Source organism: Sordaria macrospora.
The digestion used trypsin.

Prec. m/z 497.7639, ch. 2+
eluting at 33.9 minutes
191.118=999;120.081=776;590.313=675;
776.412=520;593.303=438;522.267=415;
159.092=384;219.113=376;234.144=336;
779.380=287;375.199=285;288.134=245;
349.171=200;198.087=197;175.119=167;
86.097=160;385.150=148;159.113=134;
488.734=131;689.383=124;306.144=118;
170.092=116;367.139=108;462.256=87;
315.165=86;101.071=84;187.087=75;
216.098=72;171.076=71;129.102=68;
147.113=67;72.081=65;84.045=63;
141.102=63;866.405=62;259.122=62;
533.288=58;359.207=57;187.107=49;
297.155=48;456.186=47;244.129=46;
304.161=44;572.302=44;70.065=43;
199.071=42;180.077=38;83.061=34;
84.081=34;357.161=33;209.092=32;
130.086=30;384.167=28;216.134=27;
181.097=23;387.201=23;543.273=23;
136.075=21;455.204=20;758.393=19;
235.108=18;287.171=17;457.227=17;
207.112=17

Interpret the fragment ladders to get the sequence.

A neutral mass of 993.513 Da follows from the precursor at m/z 497.7639 with charge 2+.

The y ladder begins at 19.018 (water plus a proton) and is read from the C-terminus:
y1 147.113: +128.095 = K
y2 234.144: +87.031 = S
y3 349.171: +115.027 = D
y4 462.256: +113.085 = L/I
y5 533.288: +71.032 = A
y6 590.313: +57.025 = G
y7 689.383: +99.070 = V
y8 776.412: +87.029 = S
Delta mass, final y ion to intact peptide (MH+): 218.11 = a gap consistent with A + F

b series read N-terminus first; origin at a proton (1.007):
b2 219.113: +218.106 = a gap consistent with A + F
b3 306.144: +87.031 = S

So far the sequence reads {218.106}SVGALDSK, with masses in place of the unread parts. Any L could be I.

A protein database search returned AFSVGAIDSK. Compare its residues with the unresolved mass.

Gap 218.106 -> AF (218.106)
Whole peptide: calculated 993.513 Da, measured 993.513.

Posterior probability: 99%
What each peak is: 72.081 is imm. V; 84.081 is imm. K-NH3; 86.097 is imm. L/I; 120.081 is imm. F; 129.102 is y1-H2O; 130.086 is y1-NH3; 147.113 is y1; 159.113 is int(SV-CO); 187.107 is int(SV); 191.118 is a2; 207.112 is int(FS-CO); 216.134 is y2-H2O; 219.113 is b2; 234.144 is y2; 235.108 is int(FS); 244.129 is int(SVG); 288.134 is b3-H2O; 306.144 is b3; 315.165 is int(SVGA); 349.171 is y3; 387.201 is b4-H2O; 462.256 is y4; 533.288 is y5; 572.302 is y6-H2O; 590.313 is y6; 689.383 is y7; 776.412 is y8
Apparently also in the isolation window: QSWAFAER, charge 2, m/z 497.74; its peaks: 175.119 is y1; 216.098 is b2; 304.161 is y2; 375.199 is y3; 522.267 is y4; 593.303 is y5; 779.380 is y6